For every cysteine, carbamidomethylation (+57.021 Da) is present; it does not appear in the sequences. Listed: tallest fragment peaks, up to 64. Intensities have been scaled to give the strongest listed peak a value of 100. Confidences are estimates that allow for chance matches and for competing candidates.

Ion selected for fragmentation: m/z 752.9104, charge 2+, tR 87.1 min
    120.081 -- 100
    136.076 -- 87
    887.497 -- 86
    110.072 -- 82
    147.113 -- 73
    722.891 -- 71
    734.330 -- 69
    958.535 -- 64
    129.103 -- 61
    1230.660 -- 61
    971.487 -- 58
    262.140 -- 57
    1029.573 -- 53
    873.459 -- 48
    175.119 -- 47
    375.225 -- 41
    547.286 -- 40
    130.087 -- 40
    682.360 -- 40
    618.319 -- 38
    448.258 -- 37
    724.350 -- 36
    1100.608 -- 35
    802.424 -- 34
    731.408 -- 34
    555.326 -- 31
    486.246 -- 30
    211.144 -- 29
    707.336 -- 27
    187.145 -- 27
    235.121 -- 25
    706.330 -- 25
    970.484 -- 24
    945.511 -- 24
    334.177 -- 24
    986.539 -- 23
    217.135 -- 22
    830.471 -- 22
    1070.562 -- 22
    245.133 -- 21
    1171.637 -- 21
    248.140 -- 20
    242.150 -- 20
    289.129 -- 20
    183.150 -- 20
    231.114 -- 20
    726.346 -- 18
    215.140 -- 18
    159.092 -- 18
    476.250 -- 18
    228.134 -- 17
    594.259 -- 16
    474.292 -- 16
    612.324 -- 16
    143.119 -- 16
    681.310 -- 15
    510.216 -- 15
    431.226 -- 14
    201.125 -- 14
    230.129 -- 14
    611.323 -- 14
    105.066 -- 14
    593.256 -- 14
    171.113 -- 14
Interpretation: GLYAAAAGVLAGVESR (99%)
Precursor error: +1.1 ppm; Species: Homo sapiens; Measured neutral mass: 1503.806 Da
Ion assignments:
  136.076 immonium Y
  143.119 a2+
  171.113 b2+
  175.119 y1+
  228.134 int AGV
  242.150 int LAG
  334.177 b3+
  448.258 a5+
  476.250 b5+
  547.286 b6+
  618.319 b7+
  731.408 y7+
  830.471 y8+
  887.497 b10+
  958.535 b11+
  1029.573 y11+
  1100.608 y12+
  1171.637 y13+

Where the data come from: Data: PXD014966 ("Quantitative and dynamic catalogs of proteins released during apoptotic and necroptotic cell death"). Sample origin: Homo sapiens. Sample conditions: time: 7 h; method: label-free. Enzymatic digestion was performed using trypsin. Which fragmentation method? HCD.